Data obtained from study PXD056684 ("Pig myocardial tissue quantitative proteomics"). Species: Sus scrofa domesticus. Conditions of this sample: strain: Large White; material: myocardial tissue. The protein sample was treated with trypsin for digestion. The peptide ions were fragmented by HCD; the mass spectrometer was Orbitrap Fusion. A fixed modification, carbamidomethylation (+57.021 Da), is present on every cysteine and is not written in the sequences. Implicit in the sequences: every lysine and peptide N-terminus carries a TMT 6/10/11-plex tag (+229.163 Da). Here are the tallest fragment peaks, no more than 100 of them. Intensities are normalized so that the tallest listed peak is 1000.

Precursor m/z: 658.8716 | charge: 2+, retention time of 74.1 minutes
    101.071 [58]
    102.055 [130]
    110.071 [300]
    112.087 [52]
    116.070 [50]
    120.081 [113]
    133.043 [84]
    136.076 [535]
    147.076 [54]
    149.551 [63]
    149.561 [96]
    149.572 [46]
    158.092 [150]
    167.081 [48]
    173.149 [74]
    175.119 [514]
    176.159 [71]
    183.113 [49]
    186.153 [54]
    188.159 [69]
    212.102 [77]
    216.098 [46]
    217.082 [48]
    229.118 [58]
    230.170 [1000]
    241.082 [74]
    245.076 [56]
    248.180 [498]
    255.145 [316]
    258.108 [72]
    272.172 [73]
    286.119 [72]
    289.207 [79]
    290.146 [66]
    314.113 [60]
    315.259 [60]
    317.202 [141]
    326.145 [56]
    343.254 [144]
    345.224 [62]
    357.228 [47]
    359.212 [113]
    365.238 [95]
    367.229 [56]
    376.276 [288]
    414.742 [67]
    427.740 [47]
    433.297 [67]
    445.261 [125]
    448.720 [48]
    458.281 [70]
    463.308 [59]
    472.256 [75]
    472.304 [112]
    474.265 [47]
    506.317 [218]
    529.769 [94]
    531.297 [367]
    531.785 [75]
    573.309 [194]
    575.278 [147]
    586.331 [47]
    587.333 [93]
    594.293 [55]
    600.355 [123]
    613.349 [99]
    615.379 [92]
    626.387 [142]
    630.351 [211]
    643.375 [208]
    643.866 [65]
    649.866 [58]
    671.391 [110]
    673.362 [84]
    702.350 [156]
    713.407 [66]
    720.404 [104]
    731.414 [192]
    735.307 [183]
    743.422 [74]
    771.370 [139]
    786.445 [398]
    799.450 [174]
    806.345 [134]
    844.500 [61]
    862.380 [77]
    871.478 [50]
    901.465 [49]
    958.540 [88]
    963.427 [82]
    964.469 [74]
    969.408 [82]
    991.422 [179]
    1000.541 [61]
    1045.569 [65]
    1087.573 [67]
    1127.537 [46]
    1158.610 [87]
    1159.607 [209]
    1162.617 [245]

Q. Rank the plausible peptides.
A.
  SVDISLGGSPR	near certain

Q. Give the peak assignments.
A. 230.170: cleaved tag | 175.119: y_1 | 786.445: y_8 | 531.297: b_3 | 255.145: y_2-NH3 | 731.414: b_5 | 158.092: y_1-NH3 | 317.202: b_1 | 958.540: b_8 | 673.362: y_7 | 289.207: a_1 | 272.172: y_2 | 713.407: b_5-H2O | 1045.569: b_9 | 844.500: b_6 | 1000.541: y_10 | 649.866: precursor-H2O++ | 112.087: immonium R-NH3 | 901.465: y_9 | 586.331: y_6

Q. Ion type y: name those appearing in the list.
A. y1, y2, y6, y7, y8, y9 and y10.